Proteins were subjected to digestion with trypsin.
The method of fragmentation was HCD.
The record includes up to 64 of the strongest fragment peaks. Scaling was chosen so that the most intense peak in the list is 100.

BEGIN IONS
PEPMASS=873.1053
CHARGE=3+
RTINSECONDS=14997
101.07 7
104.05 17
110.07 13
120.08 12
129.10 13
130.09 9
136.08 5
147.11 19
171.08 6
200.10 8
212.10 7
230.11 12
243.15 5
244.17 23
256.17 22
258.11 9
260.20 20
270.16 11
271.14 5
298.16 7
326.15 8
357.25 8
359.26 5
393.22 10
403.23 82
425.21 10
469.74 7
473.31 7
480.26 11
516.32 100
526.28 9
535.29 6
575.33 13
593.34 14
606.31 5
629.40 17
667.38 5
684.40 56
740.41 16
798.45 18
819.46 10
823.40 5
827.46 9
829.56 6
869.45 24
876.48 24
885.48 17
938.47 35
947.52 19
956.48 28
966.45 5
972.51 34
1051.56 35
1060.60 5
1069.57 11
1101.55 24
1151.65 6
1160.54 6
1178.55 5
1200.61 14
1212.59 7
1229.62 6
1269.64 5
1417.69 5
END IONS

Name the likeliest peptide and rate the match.
[Carbamyl]-LVHSLFESIMSTQESSNPNNVLK
Reliability: very strong, 99%
Lower-ranked matches: none in contention

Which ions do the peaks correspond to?
imm. Q: 101.07
imm. M: 104.05
imm. H: 110.07
imm. F: 120.08
a1: 129.10
y1-NH3: 130.09
y1: 147.11
NP internal: 212.10
TQ internal: 230.11
b2: 256.17
QE internal: 258.11
y2: 260.20
NPN internal: 326.15
y3: 359.26
b3: 393.22
PNNV internal: 425.21
b8-H2O(2+): 469.74
y4: 473.31
b4: 480.26
b9-H2O(2+): 526.28
b9(2+): 535.29
b5-H2O: 575.33
b5: 593.34
y11-H2O(2+): 606.31
y6-NH3: 667.38
y6: 684.40
b6: 740.41
y7: 798.45
b14(2+): 823.40
b7: 869.45
y8: 885.48
b8-H2O: 938.47
b8: 956.48
y9: 972.51
b9-H2O: 1051.56
b9: 1069.57
y10: 1101.55
b10: 1200.61
y11-NH3: 1212.59
y11: 1229.62
b11-H2O: 1269.64
y13: 1417.69

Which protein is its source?
Phosphoribosylformylglycinamidine synthase (PFAS, O15067), residues 246 to 268.

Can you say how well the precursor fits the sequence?
Computed m/z 873.1024, giving +3.3 ppm error.

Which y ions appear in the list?
y1, y2, y3, y4, y6, y7, y8, y9, y10, y11 and y13.